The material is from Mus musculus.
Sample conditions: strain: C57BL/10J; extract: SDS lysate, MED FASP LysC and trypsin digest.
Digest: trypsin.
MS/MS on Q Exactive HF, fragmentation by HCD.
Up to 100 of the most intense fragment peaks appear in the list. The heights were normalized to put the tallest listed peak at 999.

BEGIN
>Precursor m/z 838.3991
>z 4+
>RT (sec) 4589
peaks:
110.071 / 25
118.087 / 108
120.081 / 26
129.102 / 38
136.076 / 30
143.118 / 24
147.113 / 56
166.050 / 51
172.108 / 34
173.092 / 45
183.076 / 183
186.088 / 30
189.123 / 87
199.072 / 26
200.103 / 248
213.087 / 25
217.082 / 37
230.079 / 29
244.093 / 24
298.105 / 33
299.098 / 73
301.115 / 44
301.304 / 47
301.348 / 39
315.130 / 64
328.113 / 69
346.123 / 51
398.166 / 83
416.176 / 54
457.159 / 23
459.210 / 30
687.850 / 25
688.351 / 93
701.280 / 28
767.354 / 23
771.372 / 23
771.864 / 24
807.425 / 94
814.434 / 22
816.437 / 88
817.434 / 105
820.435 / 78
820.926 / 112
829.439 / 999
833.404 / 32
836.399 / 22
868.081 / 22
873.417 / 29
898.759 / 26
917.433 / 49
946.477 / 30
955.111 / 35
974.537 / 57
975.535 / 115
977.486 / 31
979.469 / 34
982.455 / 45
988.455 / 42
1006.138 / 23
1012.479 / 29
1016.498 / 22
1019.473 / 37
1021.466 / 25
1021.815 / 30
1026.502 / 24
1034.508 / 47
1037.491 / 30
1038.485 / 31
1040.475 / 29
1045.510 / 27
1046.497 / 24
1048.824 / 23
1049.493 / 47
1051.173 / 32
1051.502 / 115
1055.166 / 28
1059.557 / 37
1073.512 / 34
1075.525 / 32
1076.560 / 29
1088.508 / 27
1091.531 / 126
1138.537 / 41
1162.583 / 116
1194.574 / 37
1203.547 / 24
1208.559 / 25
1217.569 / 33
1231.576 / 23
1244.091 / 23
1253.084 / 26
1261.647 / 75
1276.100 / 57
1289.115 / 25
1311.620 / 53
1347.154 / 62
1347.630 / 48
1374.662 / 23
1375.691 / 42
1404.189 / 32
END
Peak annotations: 110.071 is imm H | 118.087 is y1 | 136.076 is imm Y | 172.108 is a2 | 183.076 is b2-NH3 | 189.123 is y2 | 200.103 is b2 | 298.105 is b3-NH3 | 315.130 is b3 | 328.113 is internal DTE-H2O | 346.123 is internal DTE | 398.166 is b4-H2O | 416.176 is b4 | 459.210 is internal DTEL | 1051.173 is y26^3+ | 1051.502 is y26^3+ isotope | 1073.512 is y17^2+ | 1138.537 is b19^2+ | 1194.574 is y19^2+ | 1276.100 is y20^2+ | 1311.620 is y21^2+ | 1347.154 is y22^2+
Call: AQDTELAAYLENRQHYQMIQREDQETAV 0.90
Modifications: none
Molecular formula: C141H220N42O51S
Theoretical neutral mass: 3349.5633 Da
Mass error: +1.2 ppm
Share of listed intensity explained: 27%
Bonds covered: 11 of 27
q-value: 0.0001
Neutral mass: 3349.567 Da
Stretches of unproven order: A1-Q2, E5-L6, L10-E11, N12-I19, Q20-T26